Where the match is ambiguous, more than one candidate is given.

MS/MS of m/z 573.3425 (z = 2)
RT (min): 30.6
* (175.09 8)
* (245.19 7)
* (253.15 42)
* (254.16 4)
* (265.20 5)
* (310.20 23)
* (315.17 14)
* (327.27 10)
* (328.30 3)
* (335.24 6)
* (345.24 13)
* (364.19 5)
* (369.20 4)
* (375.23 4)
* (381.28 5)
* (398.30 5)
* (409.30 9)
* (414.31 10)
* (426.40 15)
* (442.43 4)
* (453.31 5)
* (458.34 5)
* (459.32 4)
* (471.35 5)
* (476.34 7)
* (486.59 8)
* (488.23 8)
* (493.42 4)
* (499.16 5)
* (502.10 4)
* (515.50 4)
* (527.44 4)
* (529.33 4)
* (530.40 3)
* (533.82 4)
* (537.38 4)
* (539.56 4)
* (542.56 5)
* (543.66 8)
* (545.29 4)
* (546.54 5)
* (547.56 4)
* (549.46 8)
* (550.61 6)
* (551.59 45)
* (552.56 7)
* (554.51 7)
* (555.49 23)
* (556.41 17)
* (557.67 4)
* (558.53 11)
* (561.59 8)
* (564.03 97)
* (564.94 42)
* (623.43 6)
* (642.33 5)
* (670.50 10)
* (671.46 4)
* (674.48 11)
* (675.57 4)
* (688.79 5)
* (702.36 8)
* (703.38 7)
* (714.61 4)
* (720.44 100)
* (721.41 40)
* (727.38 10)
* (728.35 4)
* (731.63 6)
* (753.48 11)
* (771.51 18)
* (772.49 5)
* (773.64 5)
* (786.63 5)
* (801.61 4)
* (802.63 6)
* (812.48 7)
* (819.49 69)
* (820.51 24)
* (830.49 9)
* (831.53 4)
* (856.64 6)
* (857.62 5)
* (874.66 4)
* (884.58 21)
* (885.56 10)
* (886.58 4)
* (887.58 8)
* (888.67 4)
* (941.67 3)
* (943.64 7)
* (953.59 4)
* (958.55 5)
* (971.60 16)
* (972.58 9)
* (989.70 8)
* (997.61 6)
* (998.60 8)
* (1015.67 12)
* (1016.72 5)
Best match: [+57.0215]-LRVPFTLSR (strong, 85%)
Formula: C52H88N16O13
Theoretical neutral mass: 1144.6717 Da
Matched intensity: 49%
Cleavages seen: 7 of 8
From protein: Type 1 encapsulin shell protein (enc, I6WZG6)
Residues: 78-86
Organism: Mycobacterium tuberculosis
Precursor neutral mass: 1144.670 Da
Marked peaks:
  175.09 y1
  245.19 y2-17
  310.20 b2-17
  327.27 b2
  375.23 y3
  398.30 a3
  409.30 b3-17
  426.40 b3
  458.34 y4-18
  476.34 y4
  564.03 prec-18^2
  623.43 y5
  670.50 b5
  671.46 b5 iso1
  720.44 y6
  721.41 y6 iso1
  753.48 b6-18
  771.51 b6
  772.49 b6 iso1
  819.49 y7
  820.51 y7 iso1
  884.58 b7
  885.56 b7 iso1
  943.64 a8
  953.59 b8-18
  958.55 y8-17
  971.60 b8
  972.58 b8 iso1

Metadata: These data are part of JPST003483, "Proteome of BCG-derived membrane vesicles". Sample organism: Mycobacterium tuberculosis variant bovis BCG. The sample: strain: BCG; material: membrane vesicles; extract: SDS-PAGE in-gel tryptic digest. Protease: trypsin. The experiment used LTQ Orbitrap Velos Pro as its mass spectrometer. Fragments were measured at unit resolution, so match them within 0.5 m/z.